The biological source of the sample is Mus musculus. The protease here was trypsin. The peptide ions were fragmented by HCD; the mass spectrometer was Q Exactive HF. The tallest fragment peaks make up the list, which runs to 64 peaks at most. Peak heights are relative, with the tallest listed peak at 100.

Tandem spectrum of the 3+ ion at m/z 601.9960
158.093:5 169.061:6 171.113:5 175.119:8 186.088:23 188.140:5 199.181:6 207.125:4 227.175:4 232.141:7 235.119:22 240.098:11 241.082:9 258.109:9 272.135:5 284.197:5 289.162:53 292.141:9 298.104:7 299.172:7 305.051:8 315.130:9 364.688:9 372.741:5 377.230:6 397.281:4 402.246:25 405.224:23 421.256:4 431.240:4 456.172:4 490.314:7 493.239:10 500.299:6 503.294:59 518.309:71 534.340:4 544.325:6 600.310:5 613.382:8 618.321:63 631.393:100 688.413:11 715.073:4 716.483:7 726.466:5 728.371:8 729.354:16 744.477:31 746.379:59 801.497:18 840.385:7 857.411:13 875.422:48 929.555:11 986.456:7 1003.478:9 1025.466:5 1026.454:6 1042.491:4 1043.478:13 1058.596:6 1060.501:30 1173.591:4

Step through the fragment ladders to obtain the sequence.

Precursor m/z = 601.9960, charge = 3+, neutral mass = 1802.966 Da.

The y ladder begins at 19.018 (water plus a proton) and is read from the C-terminus:
y1 175.119: +156.101 = R
y2 232.141: +57.022 = G
y3 289.162: +57.021 = G
y4 402.246: +113.084 = L/I
y5 503.294: +101.048 = T
y6 618.321: +115.027 = D
y7 746.379: +128.058 = Q
y8 875.422: +129.043 = E
y9 1003.478: +128.056 = Q
y10 1060.501: +57.023 = G
y11 1173.591: +113.090 = L/I
From the final y ion to the full peptide (MH+): 630.38 = a gap of unknown composition

The b ladder begins at 1.007 (a proton) and is read from the N-terminus:
b2 235.119: +234.112 = a mass that would fit A + Y, or F + S, or H + P
b3 292.141: +57.022 = G
b4 405.224: +113.083 = L/I
b5 518.309: +113.085 = L/I
b6 631.393: +113.084 = L/I
b7 744.477: +113.084 = L/I
b8 801.497: +57.020 = G
b9 929.555: +128.058 = Q
b10 1058.596: +129.041 = E

So far the sequence reads <gap 234.112>GLLLLGQEQDTLGGR, with masses in place of the unread parts. Leu and Ile weigh the same, so both are written L.

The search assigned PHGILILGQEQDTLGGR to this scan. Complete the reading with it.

The gap of 234.112 is PH, calculated 234.112.
Total: 1802.964 Da calculated, 1802.966 Da from the precursor.

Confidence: highly likely, 95%
Fragment annotation: 631.393 = b6, 518.309 = b5, 618.321 = y6, 503.294 = y5, 746.379 = y7, 289.162 = y3, 875.422 = y8, 744.477 = b7, 1060.501 = y10, 402.246 = y4, 186.088 = int(GQ), 405.224 = b4, 235.119 = b2, 801.497 = b8, 729.354 = y7-NH3, 1043.478 = y10-NH3, 857.411 = y8-H2O, 929.555 = b9, 240.098 = int(QE-H2O), 493.239 = y9-H2O++, 292.141 = b3, 258.109 = int(QE), 364.688 = y7-H2O++, 1003.478 = y9, 315.130 = int(GQE), 728.371 = y7-H2O, 613.382 = b6-H2O, 175.119 = y1, 986.456 = y9-NH3, 490.314 = a5, 232.141 = y2, 299.172 = int(LGQ), 716.483 = a7, 500.299 = b5-H2O, 377.230 = a4, 199.181 = int(IL-CO), 1058.596 = b10, 284.197 = int(GIL), 158.093 = y1-NH3, 171.113 = int(GI), 726.466 = b7-H2O, 372.741 = b7++, 600.310 = y6-H2O, 272.135 = y3-NH3, 1173.591 = y11, 207.125 = a2, 397.281 = int(GILI), 1042.491 = y10-H2O, 421.256 = int(HGIL), 227.175 = int(IL)